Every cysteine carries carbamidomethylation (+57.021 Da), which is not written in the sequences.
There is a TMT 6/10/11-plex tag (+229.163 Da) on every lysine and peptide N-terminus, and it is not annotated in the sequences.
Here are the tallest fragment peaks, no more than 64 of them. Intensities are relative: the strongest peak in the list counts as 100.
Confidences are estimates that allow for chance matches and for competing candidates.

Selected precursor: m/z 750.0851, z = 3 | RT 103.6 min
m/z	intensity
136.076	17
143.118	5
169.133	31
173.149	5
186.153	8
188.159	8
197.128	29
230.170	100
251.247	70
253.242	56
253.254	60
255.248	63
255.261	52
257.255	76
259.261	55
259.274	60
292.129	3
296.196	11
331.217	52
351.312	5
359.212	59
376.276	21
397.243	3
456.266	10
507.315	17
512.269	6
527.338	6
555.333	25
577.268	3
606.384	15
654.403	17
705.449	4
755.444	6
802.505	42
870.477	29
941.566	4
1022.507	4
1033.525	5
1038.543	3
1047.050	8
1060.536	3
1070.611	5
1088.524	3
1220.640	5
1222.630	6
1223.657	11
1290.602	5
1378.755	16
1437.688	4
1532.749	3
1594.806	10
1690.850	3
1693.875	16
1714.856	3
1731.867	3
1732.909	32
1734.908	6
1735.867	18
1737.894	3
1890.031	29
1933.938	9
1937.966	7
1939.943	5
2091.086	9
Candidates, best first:
- EPVVTDYQERPVVMK, 99%
Molecular formula: C95[13C]8H168N22[15N]2O29S | Intensity explained: 38% | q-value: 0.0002 | Species: Mytilus galloprovincialis | Precursor neutral mass: 2247.233 Da
Explained peaks: {"imm Y": 136.076, "whole tag": 230.170, "internal PVV": 296.196, "a1": 331.217, "b1": 359.212, "y1": 376.276, "internal PVVT": 397.243, "b2": 456.266, "y2": 507.315, "internal PVVTD": 512.269, "a3": 527.338, "b3": 555.333, "internal YQER": 577.268, "y3": 606.384, "b4": 654.403, "y4": 705.449, "b5": 755.444, "y5": 802.505, "b6": 870.477, "y7-NH3": 1070.611, "y14": 1890.031}

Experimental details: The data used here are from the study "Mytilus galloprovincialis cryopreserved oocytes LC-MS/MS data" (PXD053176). Sample: Mytilus galloprovincialis. Experimental condition: material: oocytes; multiplexed conditions: seawater control, DMSO 1.5 M, ethylene glycol 1.5 M, each cryoprotectant with flash freezing or monitored slow freezing; fraction: 3. Proteins were digested with trypsin. Instrument: LTQ Orbitrap Elite.